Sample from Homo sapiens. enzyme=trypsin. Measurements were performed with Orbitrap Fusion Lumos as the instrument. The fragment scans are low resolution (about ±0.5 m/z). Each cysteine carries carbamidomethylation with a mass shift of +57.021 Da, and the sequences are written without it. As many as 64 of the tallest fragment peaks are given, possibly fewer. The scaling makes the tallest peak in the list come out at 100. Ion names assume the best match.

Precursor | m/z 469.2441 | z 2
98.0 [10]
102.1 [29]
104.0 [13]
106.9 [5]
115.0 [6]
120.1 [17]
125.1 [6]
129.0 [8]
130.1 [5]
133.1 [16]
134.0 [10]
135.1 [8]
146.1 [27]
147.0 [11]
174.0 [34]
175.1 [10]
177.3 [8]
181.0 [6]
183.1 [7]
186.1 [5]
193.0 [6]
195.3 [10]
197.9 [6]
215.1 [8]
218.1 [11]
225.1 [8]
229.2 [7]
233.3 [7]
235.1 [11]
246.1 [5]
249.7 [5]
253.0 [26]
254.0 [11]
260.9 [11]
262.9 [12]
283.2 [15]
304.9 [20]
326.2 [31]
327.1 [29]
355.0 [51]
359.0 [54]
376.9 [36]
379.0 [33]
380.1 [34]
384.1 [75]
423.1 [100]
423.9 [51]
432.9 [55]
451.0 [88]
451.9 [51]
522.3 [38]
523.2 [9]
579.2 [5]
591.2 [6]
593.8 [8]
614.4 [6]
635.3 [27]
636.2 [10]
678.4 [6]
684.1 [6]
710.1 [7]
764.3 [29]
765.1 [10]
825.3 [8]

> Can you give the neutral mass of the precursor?
With 1.00728 as the proton mass, (m/z − 1.00728) × 2 = 936.474 Da.

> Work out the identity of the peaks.
m/z 423.1: y3 +TFR
m/z 522.3: y4 +V
m/z 635.3: y5 +L
m/z 764.3: y6 +E
m/z 174.0: b1 +(ac)-M
m/z 146.1: a1
m/z 104.0: M immonium
m/z 120.1: F immonium
m/z 523.2: y4+i
m/z 636.2: y5+i

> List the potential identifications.
(ac)-MELVTFR
Confidence: 0.95